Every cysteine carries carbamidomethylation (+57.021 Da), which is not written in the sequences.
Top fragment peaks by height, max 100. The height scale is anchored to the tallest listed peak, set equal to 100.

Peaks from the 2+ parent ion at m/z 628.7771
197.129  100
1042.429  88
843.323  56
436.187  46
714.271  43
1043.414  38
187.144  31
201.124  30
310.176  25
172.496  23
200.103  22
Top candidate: LTAQEYDCEK
Conf.: 90%
Modifications: only the fixed ones | Molecular formula: C52H81N13O21S | Theoretical neutral mass: 1255.5391 Da | Intensity explained: 77% | Cleavages seen: 4 of 9 | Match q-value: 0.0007 | Protein: Uncharacterized protein (THAPSDRAFT_4536, B8BZJ8) | Location: 140-149
Matched peaks: a2 = 187.144, b2-H2O = 197.129, internal-AQ = 200.103, y3 = 436.187, y5 = 714.271, y6 = 843.323, y8 = 1042.429

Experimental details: The study asks how marine diatoms respond at the proteome level to scarce zinc and cobalt, and identifies two Zn/Co responsive proteins (ZCRP-A and ZCRP-B). In this dataset, Thalassiosira pseudonana cultures grown with added zinc (no cobalt) or with a range of added cobalt (no zinc) were analysed by label-free global proteomics. Recorded for this sample: organism: Thalassiosira pseudonana; strain: CCMP1335; material: whole cells; treatment: cobalt added (no zinc); time: log phase; medium: EDTA-buffered trace metal seawater medium. Proteolysis: trypsin. Tandem mass spectra were obtained on Q Exactive.